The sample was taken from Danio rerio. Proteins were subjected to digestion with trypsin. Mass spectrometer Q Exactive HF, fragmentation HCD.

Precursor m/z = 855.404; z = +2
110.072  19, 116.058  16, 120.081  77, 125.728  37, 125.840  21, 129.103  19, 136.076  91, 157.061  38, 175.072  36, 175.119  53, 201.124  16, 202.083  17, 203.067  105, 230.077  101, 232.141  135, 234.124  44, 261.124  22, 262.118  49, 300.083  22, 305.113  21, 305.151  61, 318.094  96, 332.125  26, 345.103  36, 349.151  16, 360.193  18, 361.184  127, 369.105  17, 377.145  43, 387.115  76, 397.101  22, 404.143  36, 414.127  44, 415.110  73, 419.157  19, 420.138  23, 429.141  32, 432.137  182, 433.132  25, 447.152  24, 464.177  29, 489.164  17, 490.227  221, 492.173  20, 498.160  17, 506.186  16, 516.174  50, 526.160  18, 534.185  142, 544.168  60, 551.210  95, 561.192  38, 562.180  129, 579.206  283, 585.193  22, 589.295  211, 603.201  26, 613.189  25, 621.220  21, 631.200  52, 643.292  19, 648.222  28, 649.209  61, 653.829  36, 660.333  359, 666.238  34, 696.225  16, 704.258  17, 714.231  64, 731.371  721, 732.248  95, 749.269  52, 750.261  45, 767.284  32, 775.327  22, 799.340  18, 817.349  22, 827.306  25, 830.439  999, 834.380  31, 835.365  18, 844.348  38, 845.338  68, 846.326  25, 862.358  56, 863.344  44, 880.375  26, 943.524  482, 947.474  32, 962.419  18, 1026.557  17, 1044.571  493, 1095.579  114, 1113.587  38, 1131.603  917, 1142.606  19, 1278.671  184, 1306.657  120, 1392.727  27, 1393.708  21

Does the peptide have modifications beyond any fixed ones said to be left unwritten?
No, none.

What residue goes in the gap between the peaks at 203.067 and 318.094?
The gap is 115.027, which matches aspartate (D), residue mass 115.027.

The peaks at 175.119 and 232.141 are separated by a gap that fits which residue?
The step is 57.022; glycine (G) has residue mass 57.021 and matches it.

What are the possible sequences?
SDDNFSTIVAAVEEGR 0.99

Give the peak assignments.
120.081 immonium F; 175.072 a2; 175.119 y1; 202.083 internal DN-CO; 203.067 b2; 230.077 internal DN; 232.141 y2; 234.124 internal NF-CO; 262.118 internal NF; 300.083 b3-H2O; 318.094 b3; 345.103 internal DDN; 349.151 internal NFS; 361.184 y3; 377.145 internal DNF; 404.143 a4; 414.127 b4-H2O; 415.110 b4-NH3; 432.137 b4; 464.177 internal DNFS; 490.227 y4; 492.173 internal DDNF; 551.210 a5; 561.192 b5-H2O; 562.180 b5-NH3; 579.206 b5; 589.295 y5; 648.222 b6-H2O; 649.209 b6-NH3; 660.333 y6; 666.238 b6; 731.371 y7; 749.269 b7-H2O; 750.261 b7-NH3; 767.284 b7; 830.439 y8; 862.358 b8-H2O; 863.344 b8-NH3; 880.375 b8; 943.524 y9; 962.419 b9-NH3; 1026.557 y10-H2O; 1044.571 y10; 1113.587 y11-H2O; 1131.603 y11; 1278.671 y12; 1392.727 y13

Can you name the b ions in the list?
b2, b3, b4, b5, b6, b7 and b8.

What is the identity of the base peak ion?
m/z 830.439 is y8: the last 8 residues (VAAVEEGR), charge 1+.

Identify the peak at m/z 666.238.
The ion at m/z 666.238 is b6, corresponding to the first 6 residues (SDDNFS), charge 1+.